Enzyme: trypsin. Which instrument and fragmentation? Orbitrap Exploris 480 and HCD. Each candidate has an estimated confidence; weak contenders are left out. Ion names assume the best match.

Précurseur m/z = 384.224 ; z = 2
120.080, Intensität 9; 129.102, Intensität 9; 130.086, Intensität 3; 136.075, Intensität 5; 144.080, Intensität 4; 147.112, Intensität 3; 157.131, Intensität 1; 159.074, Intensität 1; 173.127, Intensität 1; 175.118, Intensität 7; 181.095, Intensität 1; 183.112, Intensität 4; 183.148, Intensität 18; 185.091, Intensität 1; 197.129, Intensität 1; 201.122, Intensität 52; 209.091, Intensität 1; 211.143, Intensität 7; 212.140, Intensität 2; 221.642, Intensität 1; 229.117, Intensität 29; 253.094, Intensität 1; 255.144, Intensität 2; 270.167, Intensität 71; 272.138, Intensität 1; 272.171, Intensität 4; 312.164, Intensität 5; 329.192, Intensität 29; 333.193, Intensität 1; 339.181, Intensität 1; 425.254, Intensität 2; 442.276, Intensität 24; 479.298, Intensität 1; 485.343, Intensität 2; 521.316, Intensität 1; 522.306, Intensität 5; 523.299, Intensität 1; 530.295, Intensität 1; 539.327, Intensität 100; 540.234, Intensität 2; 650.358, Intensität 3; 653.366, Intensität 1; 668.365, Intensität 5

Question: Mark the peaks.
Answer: 175.118 y1, 272.171 y2, 329.192 y3, 442.276 y4, 221.642 y4++, 539.327 y5, 270.167 y5++, 668.365 y6, 229.117 b2, 255.144 y2-NH3, 312.164 y3-NH3, 522.306 y5-NH3, 650.358 y6-H2O, 201.122 a2, 183.148 PL-CO internal, 211.143 PL internal

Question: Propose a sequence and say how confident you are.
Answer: VEPLGPR
P(correct): 99%

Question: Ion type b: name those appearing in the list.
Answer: b2.

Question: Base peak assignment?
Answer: Peak at m/z 539.327, assigned y5: the last 5 residues (PLGPR), charge 1+.

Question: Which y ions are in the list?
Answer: y1, y2, y3, y4, y5 and y6.